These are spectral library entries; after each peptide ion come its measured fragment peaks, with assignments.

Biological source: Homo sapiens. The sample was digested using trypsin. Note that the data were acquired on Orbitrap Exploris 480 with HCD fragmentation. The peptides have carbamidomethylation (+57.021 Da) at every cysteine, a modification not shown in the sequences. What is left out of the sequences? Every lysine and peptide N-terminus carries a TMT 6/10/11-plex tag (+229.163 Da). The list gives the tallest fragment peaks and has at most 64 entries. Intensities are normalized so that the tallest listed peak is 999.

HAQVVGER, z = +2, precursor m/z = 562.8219
    110.071 (250) immonium H
    112.087 (83) immonium R-NH3
    115.086 (50)
    116.070 (74)
    155.126 (71)
    156.123 (38)
    158.092 (136) y1-NH3
    158.131 (43)
    159.076 (49)
    159.132 (43)
    173.149 (89)
    175.119 (666) y1
    175.156 (52)
    176.160 (78)
    186.153 (68)
    187.071 (53)
    188.159 (86)
    200.102 (73)
    230.170 (999) whole tag
    248.180 (147)
    269.124 (44)
    269.669 (67)
    283.666 (343)
    299.171 (81) int. AQV
    319.200 (107)
    326.145 (71)
    331.217 (46)
    333.200 (84) b4++
    339.235 (186) a1
    344.156 (149) y3-NH3
    345.197 (60)
    361.183 (69) y3
    367.229 (306) b1
    416.233 (38)
    438.268 (184) b2
    443.227 (86) y4-NH3
    460.253 (87) y4
    508.268 (38)
    535.364 (137)
    538.329 (54) a3
    549.817 (57)
    551.272 (44)
    553.812 (39) p-H2O++
    554.306 (56) p-NH3++
    559.315 (86) y5
    566.323 (483) b3
    637.398 (126) a4
    665.391 (336) b4
    670.356 (44) y6-NH3
    687.379 (124) y6
    758.251 (36)
    758.414 (522) y7
    764.459 (156) b5
    821.483 (90) b6
    895.471 (334)
    897.464 (41)
    922.525 (54)
    933.478 (38)
    949.498 (52)
    950.503 (169)
    966.510 (306)
    967.511 (809)
    969.518 (584)
    970.519 (585)
Certainty: high, 99%

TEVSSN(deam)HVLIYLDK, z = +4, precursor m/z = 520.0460
    110.071 (264) immonium H
    119.049 (33)
    120.081 (137)
    133.043 (29)
    136.076 (656) immonium Y
    156.077 (32)
    175.119 (65)
    185.637 (34)
    199.634 (37)
    221.097 (37)
    230.170 (320) whole tag
    234.162 (31)
    247.111 (27)
    248.158 (39)
    248.187 (71)
    296.688 (33)
    301.207 (74)
    301.246 (51)
    343.255 (30)
    354.134 (43)
    376.276 (486) y1
    398.261 (55)
    412.763 (49)
    433.300 (34)
    457.337 (37)
    460.264 (77) b2
    467.221 (36)
    470.237 (117)
    473.328 (33)
    479.246 (333)
    483.819 (129)
    484.240 (169) b7-H2O++
    487.307 (43)
    491.303 (638) y2
    492.742 (43)
    493.243 (999) b7++
    502.215 (33)
    505.320 (40)
    528.780 (87)
    530.353 (33)
    533.770 (73) b8-H2O++
    542.777 (384) b8++
    559.334 (52) b3
    570.351 (26)
    581.402 (46)
    585.321 (44)
    590.314 (52) b9-H2O++
    599.318 (238) b9++
    604.387 (177) y3
    646.365 (49) b4
    655.861 (36) b10++
    660.413 (26)
    677.350 (41)
    733.397 (45) b5
    769.911 (80)
    774.412 (41)
    807.495 (31)
    848.420 (161) b6
    871.470 (28)
    880.499 (33)
    881.484 (40)
    883.503 (38)
    884.492 (39)
    985.484 (33) b7
Certainty: high, 99%

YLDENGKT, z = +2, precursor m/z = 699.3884
    110.071 (62)
    120.081 (36)
    173.150 (70)
    175.157 (46)
    176.160 (59)
    186.153 (54)
    188.159 (70)
    227.862 (32)
    230.170 (999) whole tag
    248.180 (224)
    273.212 (40)
    301.206 (48)
    301.244 (71)
    329.238 (92)
    361.195 (46)
    365.239 (155) a1
    372.243 (36)
    376.276 (232)
    393.233 (405) b1
    416.233 (80)
    447.316 (85)
    473.330 (69)
    478.322 (69) a2
    506.316 (249) b2
    509.286 (60)
    524.327 (108)
    531.259 (119)
    534.344 (335) y3
    544.338 (46)
    545.811 (38)
    549.361 (47)
    617.368 (45)
    620.340 (34)
    621.345 (737) b3
    625.831 (153)
    626.324 (84)
    633.384 (32)
    634.874 (38)
    639.825 (38)
    649.364 (35)
    690.373 (53)
    720.410 (43)
    749.394 (38)
    759.422 (46) y5-H2O
    777.429 (577) y5
    864.428 (127) b5
    865.420 (58)
    867.457 (63)
    875.431 (37) y6-NH3
    892.455 (306) y6
    951.464 (50)
    969.480 (38)
    982.492 (33)
    1004.515 (34)
    1005.541 (147) y7
    1006.526 (44)
    1040.516 (44)
    1168.601 (81)
    1222.606 (72)
    1225.626 (54)
    1238.663 (57)
    1239.633 (204)
    1240.637 (304)
    1243.638 (243)
Certainty: fairly high, 90%

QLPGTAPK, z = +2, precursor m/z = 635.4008
    110.071 (69)
    115.086 (34)
    133.043 (40)
    136.076 (36)
    173.149 (61)
    176.159 (55)
    186.152 (33)
    188.160 (44)
    230.170 (661) whole tag
    247.197 (38)
    248.180 (73)
    256.128 (28) int. PGT
    273.211 (39)
    301.209 (73)
    316.202 (28)
    327.165 (38) int. PGTA
    330.233 (228) a1
    357.226 (37)
    358.228 (999) b1
    372.242 (79)
    376.276 (165) y1
    443.318 (205) a2
    471.312 (587) b2
    473.328 (847) y2
    485.327 (55)
    492.317 (56)
    537.339 (70)
    544.368 (147) y3
    550.342 (40)
    553.326 (97)
    572.360 (39)
    594.843 (187)
    603.348 (35)
    603.848 (274)
    625.385 (46) b4
    626.397 (36) p-H2O++
    626.888 (50) p-NH3++
    642.359 (52)
    644.368 (35)
    645.405 (67)
    698.443 (40) a5
    702.435 (111) y5
    704.352 (29)
    726.435 (109) b5
    755.457 (36)
    769.474 (39) a6
    781.475 (50) y6-H2O
    797.472 (149) b6
    799.487 (905) y6
    888.488 (30)
    912.570 (156) y7
    1030.565 (33)
    1031.547 (55)
    1033.567 (44)
    1034.562 (45)
    1040.631 (38)
    1048.560 (28)
    1049.569 (41)
    1051.572 (34)
    1096.657 (27)
    1111.666 (88)
    1112.668 (183)
    1114.675 (138)
    1115.678 (158)
Certainty: high, 99%